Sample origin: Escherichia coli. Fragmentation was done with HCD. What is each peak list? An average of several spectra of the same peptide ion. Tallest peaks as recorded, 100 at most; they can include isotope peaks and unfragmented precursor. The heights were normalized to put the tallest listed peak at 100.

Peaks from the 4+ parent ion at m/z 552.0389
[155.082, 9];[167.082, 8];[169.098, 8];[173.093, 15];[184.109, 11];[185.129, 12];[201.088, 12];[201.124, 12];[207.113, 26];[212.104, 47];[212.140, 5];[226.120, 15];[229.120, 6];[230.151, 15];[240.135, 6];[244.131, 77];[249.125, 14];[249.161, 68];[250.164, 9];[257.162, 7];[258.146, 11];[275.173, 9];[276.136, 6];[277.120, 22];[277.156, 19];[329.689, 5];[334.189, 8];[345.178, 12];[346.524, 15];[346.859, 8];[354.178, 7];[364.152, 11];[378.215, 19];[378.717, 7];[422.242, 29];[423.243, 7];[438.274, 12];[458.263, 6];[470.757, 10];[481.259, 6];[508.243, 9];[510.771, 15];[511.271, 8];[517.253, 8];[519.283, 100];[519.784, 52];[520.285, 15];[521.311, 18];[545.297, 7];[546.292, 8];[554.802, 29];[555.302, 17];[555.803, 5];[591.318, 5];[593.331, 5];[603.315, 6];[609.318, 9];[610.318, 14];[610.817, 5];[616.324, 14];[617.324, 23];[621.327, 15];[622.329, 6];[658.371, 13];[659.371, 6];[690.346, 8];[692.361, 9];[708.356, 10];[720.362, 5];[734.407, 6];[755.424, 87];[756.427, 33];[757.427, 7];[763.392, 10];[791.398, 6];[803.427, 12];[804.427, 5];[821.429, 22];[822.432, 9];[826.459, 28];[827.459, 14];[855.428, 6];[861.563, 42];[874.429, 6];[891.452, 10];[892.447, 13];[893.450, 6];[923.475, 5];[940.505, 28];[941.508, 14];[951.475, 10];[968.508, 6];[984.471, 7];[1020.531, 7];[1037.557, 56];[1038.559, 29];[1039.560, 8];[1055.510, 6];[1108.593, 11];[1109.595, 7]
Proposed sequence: IYTKDISFEAPNAPHVFQK
Certainty: almost certain
Modifications: none; Molecular formula: C103H153N25O29; Calculated mass: 2204.1266 Da; Cleavages seen: 13 of 18; Protein match: Protein-export protein SecB (secB, P0AG86); Protein positions: 16-34; Taxon: Escherichia coli; Order not fixed by the main ion series: I1-Y2, T3-D5, S7-F8, Q18-K19
Marked peaks: 169.10: int. AP, 173.09: int. EA-CO, 184.11: int. PN-CO, 201.09: int. EA, 201.12: int. IS, 212.10: int. PN, 212.14: int. TK-H2O, 229.12: int. DI, 230.15: int. TK, 244.13: int. KD, 249.13: int. FE-CO, 249.16: a2, 250.16: a2 isotope, 257.16: y2-H2O, 258.15: y2-NH3, 275.17: y2, 276.14: int. FQ, 277.12: int. FE, 277.16: b2, 329.69: y5++, 334.19: int. PHV, 345.18: int. TKD, 346.52: y9+++, 346.86: y9+++ isotope, 354.18: int. APNA, 364.15: int. SFE, 422.24: y3, 423.24: y3 isotope, 458.26: int. TKDI, 470.76: y8++, 481.26: int. PHVF, 508.24: int. YTKD, 510.77: y9-NH3++, 511.27: y9-NH3++ isotope, 517.25: int. PNAPH, 519.28: y9++, 519.78: y9++ isotope, 520.29: y9++ 2nd isotope, 521.31: y4, 546.29: y10-NH3++, 554.80: y10++, 555.30: y10++ isotope, 555.80: y10++ 2nd isotope, 593.33: a5, 603.32: b5-H2O, 609.32: int. PHVFQ, 610.32: y11-H2O++, 610.82: y11-H2O++ isotope, 616.32: int. PNAPHV, 621.33: b5, 622.33: b5 isotope, 658.37: y5, 659.37: y5 isotope, 690.35: b12++, 734.41: b6, 755.42: y6, 756.43: y6 isotope, 757.43: y6 2nd isotope, 803.43: b7-H2O, 804.43: b7-H2O isotope, 826.46: y7, 827.46: y7 isotope, 923.48: y8-NH3, 940.51: y8, 941.51: y8 isotope, 968.51: b8, 1020.53: y9-NH3, 1037.56: y9, 1038.56: y9 isotope, 1039.56: y9 2nd isotope, 1108.59: y10, 1109.60: y10 isotope